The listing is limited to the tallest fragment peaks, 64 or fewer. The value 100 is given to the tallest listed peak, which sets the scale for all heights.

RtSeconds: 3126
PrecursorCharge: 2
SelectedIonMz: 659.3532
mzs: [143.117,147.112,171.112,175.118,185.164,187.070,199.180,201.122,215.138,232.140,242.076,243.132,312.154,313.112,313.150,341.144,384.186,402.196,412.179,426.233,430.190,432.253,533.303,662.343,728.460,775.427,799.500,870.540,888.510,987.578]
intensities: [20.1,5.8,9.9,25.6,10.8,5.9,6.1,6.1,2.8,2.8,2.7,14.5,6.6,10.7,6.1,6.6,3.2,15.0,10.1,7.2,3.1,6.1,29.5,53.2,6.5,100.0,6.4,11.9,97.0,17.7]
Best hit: ADGSVILETSLGR - 99%
Chemical formula: C55H96N16O21
Mass error: -1.3 ppm
Intensity explained: 84%
Bonds covered: 9 of 12
Observed mass: 1316.692 Da
Order taken from the database: A1-D2, G3-S4, S10-L11
Peak labels:
- int LG-CO, 143.117
- int LG, 171.112
- y_1, 175.118
- b_2, 187.070
- int SL, 201.122
- int LE-CO, 215.138
- y_2, 232.140
- int LE, 243.132
- b_4-H2O, 313.112
- a_5, 402.196
- b_5-H2O, 412.179
- b_5, 430.190
- y_4, 432.253
- y_5, 533.303
- y_6, 662.343
- y_7, 775.427
- y_8, 888.510
- y_9, 987.578

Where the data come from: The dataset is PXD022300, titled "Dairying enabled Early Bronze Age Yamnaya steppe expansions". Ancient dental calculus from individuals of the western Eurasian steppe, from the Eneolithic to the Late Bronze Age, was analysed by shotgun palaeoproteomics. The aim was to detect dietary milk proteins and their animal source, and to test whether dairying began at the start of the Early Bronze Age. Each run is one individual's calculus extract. The digestion used trypsin. The instrument in this experiment was Q Exactive HF.